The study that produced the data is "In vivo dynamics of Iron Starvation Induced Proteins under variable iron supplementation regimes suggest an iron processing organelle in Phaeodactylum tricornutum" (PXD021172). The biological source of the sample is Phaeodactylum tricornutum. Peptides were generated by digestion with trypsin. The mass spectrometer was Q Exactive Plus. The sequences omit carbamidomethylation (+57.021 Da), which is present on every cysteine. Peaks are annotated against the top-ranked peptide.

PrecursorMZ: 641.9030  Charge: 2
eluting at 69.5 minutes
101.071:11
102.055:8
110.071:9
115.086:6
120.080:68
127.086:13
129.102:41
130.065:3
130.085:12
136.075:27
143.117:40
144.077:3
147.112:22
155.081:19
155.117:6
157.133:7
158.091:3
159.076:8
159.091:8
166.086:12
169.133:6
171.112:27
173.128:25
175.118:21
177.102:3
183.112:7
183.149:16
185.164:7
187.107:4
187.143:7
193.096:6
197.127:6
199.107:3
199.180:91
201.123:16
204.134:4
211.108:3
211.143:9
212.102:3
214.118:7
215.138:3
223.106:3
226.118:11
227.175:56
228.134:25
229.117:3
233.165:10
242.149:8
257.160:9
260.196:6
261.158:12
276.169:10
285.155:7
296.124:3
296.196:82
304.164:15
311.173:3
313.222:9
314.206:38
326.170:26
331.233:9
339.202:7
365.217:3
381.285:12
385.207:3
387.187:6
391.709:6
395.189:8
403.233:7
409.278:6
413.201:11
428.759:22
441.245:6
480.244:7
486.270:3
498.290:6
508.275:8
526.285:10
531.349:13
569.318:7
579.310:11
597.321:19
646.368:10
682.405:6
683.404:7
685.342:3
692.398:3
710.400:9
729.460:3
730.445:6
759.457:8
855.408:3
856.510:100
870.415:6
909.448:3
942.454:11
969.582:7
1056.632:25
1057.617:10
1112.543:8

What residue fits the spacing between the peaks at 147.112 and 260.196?
The residue mass of leucine or isoleucine (L/I) is 113.084, which matches the gap of 113.084.

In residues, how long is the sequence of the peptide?
12 residues.

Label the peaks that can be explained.
147.112 (y1), 260.196 (y2), 331.233 (y3), 531.349 (y5), 646.368 (y6), 759.457 (y7), 856.510 (y8), 428.759 (y8++), 1056.632 (y10), 227.175 (b2), 314.206 (b3), 129.102 (y1-H2O), 130.085 (y1-NH3), 313.222 (y3-H2O), 296.196 (b3-H2O), 409.278 (b4-H2O), 199.180 (a2), 326.170 (internal PLD), 387.187 (internal DSLA), 413.201 (internal PLDS), 526.285 (internal PLDSL), 597.321 (internal PLDSLA)

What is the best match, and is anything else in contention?
#1 LLSIPLDSLALK (confidence 99%)
Likely also present: VAGLSDFIDFAK, charge 2, m/z 641.84; its peaks: 171.112 (b2), 228.134 (b3), 365.217 (y3), 480.244 (y4), 942.454 (y8)